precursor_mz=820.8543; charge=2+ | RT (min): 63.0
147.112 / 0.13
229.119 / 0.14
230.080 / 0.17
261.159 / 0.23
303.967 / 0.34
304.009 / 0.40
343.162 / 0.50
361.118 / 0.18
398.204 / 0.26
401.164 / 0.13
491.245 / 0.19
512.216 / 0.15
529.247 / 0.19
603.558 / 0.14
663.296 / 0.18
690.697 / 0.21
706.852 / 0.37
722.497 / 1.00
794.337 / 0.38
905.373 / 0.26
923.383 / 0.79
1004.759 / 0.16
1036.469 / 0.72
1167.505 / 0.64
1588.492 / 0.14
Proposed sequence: LDNMMIEMDGTENK
Reliability: almost certain, 99%
Backbone bonds with an ion: 10 of 13; Source protein: phosphopyruvate hydratase (eno2, Q6GQM9); Taxon: Danio rerio; Neutral mass: 1639.694 Da
Annotation: 147.112 is y1, 261.159 is y2, 491.245 is y4, 663.296 is y6, 794.337 is y7, 923.383 is y8, 1036.469 is y9, 1167.505 is y10, 229.119 is b2, 343.162 is b3, 905.373 is y8-H2O, 230.080 is int. DN, 361.118 is int. DNM

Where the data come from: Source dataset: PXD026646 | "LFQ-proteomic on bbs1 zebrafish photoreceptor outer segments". Taxonomy: Danio rerio. Recorded for this sample: material: photoreceptor outer segments (retina); genotype: bbs1 knockout; time: adult, 5 months; extract: sucrose gradient enriched outer segments. Enzyme: trypsin. The mass spectrometer used was Q Exactive HF, with HCD as the fragmentation method.